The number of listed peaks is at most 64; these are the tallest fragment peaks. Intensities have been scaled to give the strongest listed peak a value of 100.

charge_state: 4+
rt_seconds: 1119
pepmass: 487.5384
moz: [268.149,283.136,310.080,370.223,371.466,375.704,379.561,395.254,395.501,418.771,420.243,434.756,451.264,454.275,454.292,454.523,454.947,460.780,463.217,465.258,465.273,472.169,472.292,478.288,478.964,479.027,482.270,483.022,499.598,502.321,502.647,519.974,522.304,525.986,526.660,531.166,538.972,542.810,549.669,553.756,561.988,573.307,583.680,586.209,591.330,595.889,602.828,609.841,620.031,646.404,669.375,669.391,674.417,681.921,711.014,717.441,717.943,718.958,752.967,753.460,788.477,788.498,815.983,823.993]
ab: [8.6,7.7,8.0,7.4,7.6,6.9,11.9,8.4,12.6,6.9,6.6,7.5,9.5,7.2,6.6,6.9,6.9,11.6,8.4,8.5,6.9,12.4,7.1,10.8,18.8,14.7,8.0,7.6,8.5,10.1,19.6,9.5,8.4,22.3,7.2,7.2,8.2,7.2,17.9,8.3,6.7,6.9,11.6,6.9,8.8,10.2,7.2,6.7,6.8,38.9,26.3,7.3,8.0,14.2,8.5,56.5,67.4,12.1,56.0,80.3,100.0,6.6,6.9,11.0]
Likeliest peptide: AQTAAAAAPRIKKFAIYR
Est. probability: 99%
Chemical formula: C89H147N27O22 | Calculated mass: 1946.1214 Da | Intensity explained: 46% | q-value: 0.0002 | From protein: Succinate dehydrogenase [ubiquinone] iron-sulfur subunit, mitochondrial (Sdhb, Q9CQA3) | Position in protein: 31-48 | Species: Mus musculus | Neutral mass: 1946.124 Da | Order taken from the database: A1-T3, P9-K13, I16-R18
Peak labels: b3-H2O at 283.136; y3 at 451.264; y11 3+ at 454.947; y4 at 522.304; y14 3+ at 525.986; y15 3+ at 549.669; y10 2+ at 646.404; y5 at 669.375; y11 2+ at 681.921; y12 2+ at 717.441; y12 2+ isotope at 717.943; y13 2+ at 752.967; y14 2+ at 788.477; y15 2+ at 823.993

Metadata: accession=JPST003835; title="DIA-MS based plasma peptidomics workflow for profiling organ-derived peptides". The specimen is from Mus musculus. Sample details: material: liver; extract: endogenous peptide extract. The samples were not digested with a protease. MS used: timsTOF HT.